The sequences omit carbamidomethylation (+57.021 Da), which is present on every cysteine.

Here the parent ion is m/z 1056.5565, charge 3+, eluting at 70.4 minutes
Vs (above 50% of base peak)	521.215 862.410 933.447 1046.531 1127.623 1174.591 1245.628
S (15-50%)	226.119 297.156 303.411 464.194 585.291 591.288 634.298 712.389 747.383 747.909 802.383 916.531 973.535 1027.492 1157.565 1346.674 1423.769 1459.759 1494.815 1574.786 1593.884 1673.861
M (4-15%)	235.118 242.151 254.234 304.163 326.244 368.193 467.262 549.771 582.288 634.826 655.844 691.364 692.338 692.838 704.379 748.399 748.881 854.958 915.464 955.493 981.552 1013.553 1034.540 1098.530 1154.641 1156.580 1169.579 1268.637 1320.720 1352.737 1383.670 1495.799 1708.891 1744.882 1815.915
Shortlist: {"VLIPVHEQPNPQAAVDLTAQLADLLGCER": "99%"}
Mods: only the fixed ones
Elemental formula: C138H227N39O44S
Calculated monoisotopic mass: 3166.6445 Da
Intensity explained: 76%
Bond coverage: 19 of 28
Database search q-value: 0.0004
Neutral mass: 3166.648 Da
Assignments:
  304.163 y2
  464.194 y3
  521.215 y4
  634.298 y5
  747.383 y6
  862.410 y7
  933.447 y8
  1046.531 y9
  1174.591 y10
  1245.628 y11
  1346.674 y12
  1459.759 y13
  1574.786 y14
  1673.861 y15
  1744.882 y16
  1815.915 y17
  326.244 b3
  916.531 b8
  1127.623 b10
  1352.737 b12
  1423.769 b13
  712.389 b13²⁺
  1494.815 b14
  747.909 b14²⁺
  1593.884 b15
  1708.891 b16
  854.958 b16²⁺
  1156.580 y10-H2O
  1157.565 y10-NH3
  226.119 internal-QP
  242.151 internal-QL
  297.156 internal-PQA
  368.193 internal-PQAA
  467.262 internal-PQAAV
  582.288 internal-PQAAVD
  591.288 internal-PVHEQ

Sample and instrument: The origin of the sample is Candidatus Nitrospira inopinata. Cleavage enzyme: trypsin. Spectra were acquired by HCD fragmentation; the instrument was Q Exactive HF.